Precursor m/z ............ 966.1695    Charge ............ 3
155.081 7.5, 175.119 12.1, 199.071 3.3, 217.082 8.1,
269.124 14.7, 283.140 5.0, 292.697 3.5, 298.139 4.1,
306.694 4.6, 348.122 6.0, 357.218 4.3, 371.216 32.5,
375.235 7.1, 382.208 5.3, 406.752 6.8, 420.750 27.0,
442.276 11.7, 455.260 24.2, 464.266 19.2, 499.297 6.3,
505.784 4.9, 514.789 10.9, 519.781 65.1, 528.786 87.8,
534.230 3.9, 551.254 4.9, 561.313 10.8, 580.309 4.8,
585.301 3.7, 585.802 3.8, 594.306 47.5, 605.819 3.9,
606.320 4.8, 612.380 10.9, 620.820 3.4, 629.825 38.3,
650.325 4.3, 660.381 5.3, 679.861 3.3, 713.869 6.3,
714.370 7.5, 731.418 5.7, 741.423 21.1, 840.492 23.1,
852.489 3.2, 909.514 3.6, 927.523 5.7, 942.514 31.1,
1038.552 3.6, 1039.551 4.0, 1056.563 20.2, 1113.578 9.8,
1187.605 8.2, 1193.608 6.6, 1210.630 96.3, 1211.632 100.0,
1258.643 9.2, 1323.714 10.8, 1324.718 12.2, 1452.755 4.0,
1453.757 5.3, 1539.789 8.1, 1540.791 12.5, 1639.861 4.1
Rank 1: (tmtpro)-HGLEVSEMAVSELPGNPNAVWTVR - moderate, 80%; (tmtpro)-HGLEVSEMAVSELPNGPNAVWTVR - very low, 20%
The order of two neighbouring residues is in doubt.
Neutral mass: 2895.487 Da
Explained peaks, assuming the first:
int. PG: 155.08
y1: 175.12
int. SE-H2O: 199.07
int. SE: 217.08
int. PGN: 269.12
int. PNA: 283.14
b3^2+: 306.69
int. SEM: 348.12
b4^2+: 371.22
y3: 375.24
int. LPGN: 382.21
b5^2+: 420.75
b1: 442.28
b6-H2O^2+: 455.26
b6^2+: 464.27
b2: 499.30
b7-H2O^2+: 519.78
b7^2+: 528.79
int. PGNPNA: 551.25
y4: 561.31
b8-H2O^2+: 585.30
b8-H2O^2+ M+1: 585.80
b8^2+: 594.31
y11^2+: 605.82
y11^2+ M+1: 606.32
b3: 612.38
b9-H2O^2+: 620.82
b9^2+: 629.83
y5: 660.38
b11-H2O^2+: 713.87
b11-H2O^2+ M+1: 714.37
y6: 731.42
b4: 741.42
b5: 840.49
b6-H2O: 909.51
b6: 927.52
y8: 942.51
b7-H2O: 1038.55
b7-H2O M+1: 1039.55
b7: 1056.56
y10: 1113.58
b8: 1187.61
y11-NH3: 1193.61
y11: 1210.63
y11 M+1: 1211.63
b9: 1258.64
y12: 1323.71
y12 M+1: 1324.72
y13: 1452.76
y13 M+1: 1453.76
y14: 1539.79
y14 M+1: 1540.79

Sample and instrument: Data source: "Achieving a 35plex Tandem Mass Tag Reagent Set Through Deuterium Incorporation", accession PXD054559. The biological material was derived from Homo sapiens. The sample: material: cells. The sample was digested using trypsin. Fragmented using HCD.